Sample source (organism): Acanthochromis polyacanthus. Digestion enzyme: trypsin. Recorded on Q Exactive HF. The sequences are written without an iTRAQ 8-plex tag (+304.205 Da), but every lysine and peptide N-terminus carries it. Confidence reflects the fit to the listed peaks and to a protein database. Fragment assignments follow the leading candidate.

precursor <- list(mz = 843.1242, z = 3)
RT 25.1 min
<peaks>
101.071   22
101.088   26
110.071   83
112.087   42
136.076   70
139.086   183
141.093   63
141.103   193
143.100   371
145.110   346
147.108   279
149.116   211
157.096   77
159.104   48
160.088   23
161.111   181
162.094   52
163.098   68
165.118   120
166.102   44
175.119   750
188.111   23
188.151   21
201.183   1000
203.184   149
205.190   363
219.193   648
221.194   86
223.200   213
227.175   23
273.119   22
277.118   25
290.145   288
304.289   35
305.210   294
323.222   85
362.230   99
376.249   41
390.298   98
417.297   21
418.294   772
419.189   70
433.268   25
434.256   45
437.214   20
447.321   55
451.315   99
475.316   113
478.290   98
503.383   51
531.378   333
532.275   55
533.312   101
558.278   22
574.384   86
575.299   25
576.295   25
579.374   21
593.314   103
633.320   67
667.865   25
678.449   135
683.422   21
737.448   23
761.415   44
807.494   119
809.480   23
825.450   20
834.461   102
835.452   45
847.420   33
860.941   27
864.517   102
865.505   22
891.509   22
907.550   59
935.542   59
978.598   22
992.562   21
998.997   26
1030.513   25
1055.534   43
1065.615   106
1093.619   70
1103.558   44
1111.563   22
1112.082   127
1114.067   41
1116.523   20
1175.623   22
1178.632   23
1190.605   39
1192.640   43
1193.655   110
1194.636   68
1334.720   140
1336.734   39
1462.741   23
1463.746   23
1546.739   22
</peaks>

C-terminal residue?
Arginine, R.

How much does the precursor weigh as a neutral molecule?
It comes to 2526.351 Da, via (m/z − 1.00728) × 3.

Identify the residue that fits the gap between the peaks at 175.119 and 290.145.
The gap amounts to 115.026; the matching residue is aspartate (D) at residue mass 115.027.

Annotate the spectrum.
112.087 [R-NH3 immonium], 175.119 [y1], 273.119 [y2-NH3], 290.145 [y2], 305.210 [intact tag], 390.298 [a1], 418.294 [b1], 419.189 [y3], 503.383 [a2], 531.378 [b2], 532.275 [y4], 533.312 [y6(2+)], 633.320 [y5], 667.865 [y9(2+)], 678.449 [b3], 807.494 [b4], 860.941 [y14(2+)], 864.517 [b5], 907.550 [a6], 935.542 [b6], 992.562 [b7], 998.997 [y16(2+)], 1055.534 [y17(2+)], 1065.615 [y6], 1175.623 [b9-H2O], 1193.655 [b9], 1334.720 [y9], 1462.741 [b12], 1463.746 [b12+i]

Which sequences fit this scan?
LLFEGAGSNPGDKTLEDR
P(correct): 99%

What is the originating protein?
V-type proton ATPase subunit (A0A3Q1HQQ1), residues 275 to 292.